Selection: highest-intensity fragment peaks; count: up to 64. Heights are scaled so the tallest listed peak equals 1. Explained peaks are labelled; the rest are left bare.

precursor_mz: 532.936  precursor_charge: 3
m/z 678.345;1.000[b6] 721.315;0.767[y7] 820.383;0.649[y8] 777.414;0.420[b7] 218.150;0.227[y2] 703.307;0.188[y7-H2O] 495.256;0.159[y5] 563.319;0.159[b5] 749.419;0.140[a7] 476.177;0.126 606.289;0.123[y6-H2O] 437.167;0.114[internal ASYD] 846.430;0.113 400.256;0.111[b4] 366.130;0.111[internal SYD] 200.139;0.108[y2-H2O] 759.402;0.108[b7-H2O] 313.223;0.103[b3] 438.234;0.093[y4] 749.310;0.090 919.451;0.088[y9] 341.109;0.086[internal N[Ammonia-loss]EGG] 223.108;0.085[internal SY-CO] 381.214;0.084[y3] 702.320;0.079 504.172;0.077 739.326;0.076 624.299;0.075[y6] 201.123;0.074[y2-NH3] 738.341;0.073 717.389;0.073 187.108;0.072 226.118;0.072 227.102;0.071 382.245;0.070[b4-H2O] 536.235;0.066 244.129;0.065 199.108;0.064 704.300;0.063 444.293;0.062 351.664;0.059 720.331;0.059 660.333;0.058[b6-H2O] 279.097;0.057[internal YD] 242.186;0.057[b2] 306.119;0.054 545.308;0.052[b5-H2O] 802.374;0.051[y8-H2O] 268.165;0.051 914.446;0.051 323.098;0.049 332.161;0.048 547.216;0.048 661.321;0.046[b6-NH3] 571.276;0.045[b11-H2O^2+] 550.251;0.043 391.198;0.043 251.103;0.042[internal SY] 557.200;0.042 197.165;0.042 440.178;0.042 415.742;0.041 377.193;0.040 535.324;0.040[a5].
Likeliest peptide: KLASYDVVN[Ammonia-loss]EGGYAK (prob. 0.75)

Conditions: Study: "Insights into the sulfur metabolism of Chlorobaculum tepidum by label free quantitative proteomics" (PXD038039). The origin of the sample is Chlorobaculum tepidum TLS. Conditions of this sample: material: whole cell lysate; time: 40 hours post incubation. The protease used was trypsin. Fragmentation type: HCD.